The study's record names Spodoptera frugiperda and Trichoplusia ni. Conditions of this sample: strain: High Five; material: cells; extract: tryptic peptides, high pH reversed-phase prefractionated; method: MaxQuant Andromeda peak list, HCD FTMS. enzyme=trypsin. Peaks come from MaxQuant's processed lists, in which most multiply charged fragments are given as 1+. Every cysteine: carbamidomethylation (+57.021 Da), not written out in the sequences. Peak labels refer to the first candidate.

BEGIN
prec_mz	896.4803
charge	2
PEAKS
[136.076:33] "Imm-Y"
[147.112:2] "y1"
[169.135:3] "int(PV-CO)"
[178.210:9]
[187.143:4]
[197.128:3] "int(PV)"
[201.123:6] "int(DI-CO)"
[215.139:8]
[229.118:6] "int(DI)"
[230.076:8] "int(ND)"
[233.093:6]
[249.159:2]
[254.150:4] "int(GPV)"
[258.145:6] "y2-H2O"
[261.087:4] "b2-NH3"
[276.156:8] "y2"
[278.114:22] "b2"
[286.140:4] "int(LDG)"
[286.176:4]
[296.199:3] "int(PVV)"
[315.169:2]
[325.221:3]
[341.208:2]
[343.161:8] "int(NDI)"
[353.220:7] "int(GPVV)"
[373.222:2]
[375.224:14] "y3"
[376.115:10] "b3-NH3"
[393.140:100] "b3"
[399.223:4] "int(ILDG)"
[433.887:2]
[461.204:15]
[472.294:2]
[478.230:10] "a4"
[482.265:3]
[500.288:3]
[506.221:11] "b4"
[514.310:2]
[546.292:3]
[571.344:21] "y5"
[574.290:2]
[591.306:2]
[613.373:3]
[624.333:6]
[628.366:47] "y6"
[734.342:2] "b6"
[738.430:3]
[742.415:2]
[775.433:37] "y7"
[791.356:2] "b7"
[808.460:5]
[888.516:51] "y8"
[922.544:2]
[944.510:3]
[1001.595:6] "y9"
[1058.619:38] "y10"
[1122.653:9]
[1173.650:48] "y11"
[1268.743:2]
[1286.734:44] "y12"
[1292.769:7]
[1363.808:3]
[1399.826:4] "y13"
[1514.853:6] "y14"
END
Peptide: YNDILDGILFGPVVEK
Certainty: 0.99
Modifications: none
Theoretical neutral mass: 1790.9455 Da
Precursor error: +0.3 ppm
Cleavages seen: 13 of 15
Order not shown by the fragments: Y1-N2, P12-V13